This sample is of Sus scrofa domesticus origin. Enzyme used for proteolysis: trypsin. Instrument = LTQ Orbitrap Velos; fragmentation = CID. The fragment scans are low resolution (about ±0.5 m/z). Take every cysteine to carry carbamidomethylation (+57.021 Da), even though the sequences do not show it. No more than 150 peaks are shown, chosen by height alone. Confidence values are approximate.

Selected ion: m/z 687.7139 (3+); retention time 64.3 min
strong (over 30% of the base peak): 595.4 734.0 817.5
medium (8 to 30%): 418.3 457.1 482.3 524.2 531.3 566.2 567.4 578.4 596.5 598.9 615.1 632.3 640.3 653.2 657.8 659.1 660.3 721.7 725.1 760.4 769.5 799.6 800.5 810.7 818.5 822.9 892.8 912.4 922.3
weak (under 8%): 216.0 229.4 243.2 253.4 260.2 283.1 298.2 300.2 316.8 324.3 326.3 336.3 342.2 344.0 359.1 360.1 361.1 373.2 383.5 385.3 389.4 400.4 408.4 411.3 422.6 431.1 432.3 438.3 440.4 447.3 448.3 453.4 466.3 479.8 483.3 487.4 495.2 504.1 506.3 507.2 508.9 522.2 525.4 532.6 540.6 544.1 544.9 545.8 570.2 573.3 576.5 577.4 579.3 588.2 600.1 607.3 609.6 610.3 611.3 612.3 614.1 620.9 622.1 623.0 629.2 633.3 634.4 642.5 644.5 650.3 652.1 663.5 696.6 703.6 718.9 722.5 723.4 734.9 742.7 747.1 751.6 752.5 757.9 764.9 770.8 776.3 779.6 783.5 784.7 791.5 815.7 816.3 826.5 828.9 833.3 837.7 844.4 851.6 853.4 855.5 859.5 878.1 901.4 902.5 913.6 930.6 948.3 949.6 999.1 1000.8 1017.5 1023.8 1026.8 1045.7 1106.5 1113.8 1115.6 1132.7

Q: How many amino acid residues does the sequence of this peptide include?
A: Residues: 20.

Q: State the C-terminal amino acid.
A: That is lysine (K).

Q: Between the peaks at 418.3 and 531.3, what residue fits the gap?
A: The gap comes to 113.0. The residue that fits is leucine or isoleucine (L/I), residue mass 113.1.

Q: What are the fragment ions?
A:
ion	m/z
y2	260.2
y4	418.3
y5	531.3
y7	760.4
y8	817.5
y9	930.6
y14^2+	734.0
y15^2+	769.5
b3	298.2
b4	411.3
b5	524.2
b6	595.4
b8	810.7
b11^2+	566.2
b16^2+	822.9
y8-H2O	799.6
y8-NH3	800.5
y14-H2O^2+	725.1
b18-H2O^2+	892.8
a6	567.4
b6 13C	596.5
y8 13C	818.5

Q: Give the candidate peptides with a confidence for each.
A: ISPLLASQSM(ox)SIGTQIGTLK
ID confidence: 99%
Other candidates: none

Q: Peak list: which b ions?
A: b3, b4, b5, b6, b8, b11 and b16.

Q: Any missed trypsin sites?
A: Missed sites: 0.

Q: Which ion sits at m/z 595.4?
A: Peak at m/z 595.4, assigned b6: the first 6 residues (ISPLLA), charge 1+.

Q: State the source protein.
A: Acrosin-binding protein (ACRBP, Q29016), residues 401 to 420; number of other genes with the same peptide: 1.